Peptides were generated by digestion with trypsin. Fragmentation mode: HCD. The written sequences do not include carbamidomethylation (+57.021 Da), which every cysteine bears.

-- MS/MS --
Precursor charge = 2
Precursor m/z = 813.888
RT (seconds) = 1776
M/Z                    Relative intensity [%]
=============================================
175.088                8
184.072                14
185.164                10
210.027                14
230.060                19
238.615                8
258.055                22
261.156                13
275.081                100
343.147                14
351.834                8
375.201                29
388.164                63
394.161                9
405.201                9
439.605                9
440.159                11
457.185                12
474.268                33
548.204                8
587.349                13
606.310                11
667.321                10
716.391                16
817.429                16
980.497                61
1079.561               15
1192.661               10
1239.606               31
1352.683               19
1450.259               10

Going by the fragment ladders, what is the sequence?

With a charge of 2+, the precursor at m/z 813.888 amounts to 1625.761 Da as a neutral molecule.

With water plus a proton (19.018) as the starting point, the y ladder from the C-terminus reads:
y2 261.156: +242.138 = a gap that may be E + L/I, or K + N (this step gives no order)
y3 375.201: +114.045 = N
y4 474.268: +99.067 = V
y5 587.349: +113.081 = L/I
y6 716.391: +129.042 = E
y7 817.429: +101.038 = T
y8 980.497: +163.068 = Y
y9 1079.561: +99.064 = V
y10 1239.606: +160.045 = C(+57.02)
y11 1352.683: +113.077 = L/I
Subtracting the last y ion from MH+: 274.09 = a gap that may be C(+57.02) + N (this step gives no order)

Here is the b series, read from the N-terminus and starting from a proton (1.007):
b2 275.081: +274.074 = a gap that may be C(+57.02) + N (this step gives no order)
b3 388.164: +113.083 = L/I
b4 548.204: +160.040 = C(+57.02)

These steps get as far as [274.074]LCVYTELVN[242.138], leaving the gaps open. Mass does not tell L from I, so L stands for either.

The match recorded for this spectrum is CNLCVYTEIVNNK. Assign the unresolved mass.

The gap of 274.074 is C[Carbamidomethyl]N, calculated 274.074.
The gap of 242.138 is NK, calculated 242.138.
Its calculated mass is 1625.754 Da, and the precursor gives 1625.761.

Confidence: firm
Peak assignments:
261.156  y2
375.201  y3
474.268  y4
587.349  y5
716.391  y6
817.429  y7
980.497  y8
1079.561  y9
1239.606  y10
1352.683  y11
275.081  b2
388.164  b3
548.204  b4
258.055  b2-17
394.161  internal YTE